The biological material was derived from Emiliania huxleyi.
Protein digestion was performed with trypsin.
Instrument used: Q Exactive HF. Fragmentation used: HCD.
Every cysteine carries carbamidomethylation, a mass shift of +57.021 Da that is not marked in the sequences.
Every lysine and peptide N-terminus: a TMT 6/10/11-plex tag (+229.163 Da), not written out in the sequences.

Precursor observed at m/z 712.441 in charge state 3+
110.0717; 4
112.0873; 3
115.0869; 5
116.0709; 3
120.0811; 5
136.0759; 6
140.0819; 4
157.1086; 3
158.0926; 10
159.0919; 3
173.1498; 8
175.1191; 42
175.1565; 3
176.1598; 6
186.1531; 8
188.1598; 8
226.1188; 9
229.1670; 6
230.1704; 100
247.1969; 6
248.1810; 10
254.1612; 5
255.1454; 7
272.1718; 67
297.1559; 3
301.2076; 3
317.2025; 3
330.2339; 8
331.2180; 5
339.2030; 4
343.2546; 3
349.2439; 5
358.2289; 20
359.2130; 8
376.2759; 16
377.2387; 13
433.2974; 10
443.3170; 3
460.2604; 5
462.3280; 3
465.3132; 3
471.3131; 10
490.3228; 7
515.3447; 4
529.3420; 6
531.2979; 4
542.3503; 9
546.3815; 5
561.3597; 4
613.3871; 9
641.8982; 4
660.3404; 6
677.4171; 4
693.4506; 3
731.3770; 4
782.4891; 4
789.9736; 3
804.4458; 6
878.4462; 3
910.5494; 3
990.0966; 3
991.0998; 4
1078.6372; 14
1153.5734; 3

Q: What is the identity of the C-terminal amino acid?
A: R, arginine.

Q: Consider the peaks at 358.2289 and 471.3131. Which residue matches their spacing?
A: The gap comes to 113.0842. The residue that fits is leucine or isoleucine (L/I), residue mass 113.0841.

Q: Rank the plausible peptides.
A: QLAASKPAGAPQLVGLR
Conf.: 99%

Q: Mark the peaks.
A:
- 112.0873: imm R-NH3
- 157.1086: y1-H2O
- 158.0926: y1-NH3
- 175.1191: y1
- 226.1188: int PAG
- 230.1704: tag ion
- 297.1559: int APQ
- 330.2339: a1
- 339.2030: int PQL
- 358.2289: b1
- 443.3170: a2
- 471.3131: b2
- 529.3420: b6^2
- 542.3503: b3
- 613.3871: b4
- 641.8982: b9^2
- 677.4171: b10^2
- 782.4891: y7
- 789.9736: b12^2
- 910.5494: y9
- 1078.6372: y11
Further peaks fit a co-eluting peptide: ETAEAFLGK (2+, m/z 712.42): y1 376.2759, y2 433.2974, b2 460.2604, b3 531.2979, y3 546.3815, b4 660.3404, y4 693.4506, b5 731.3770, b6 878.4462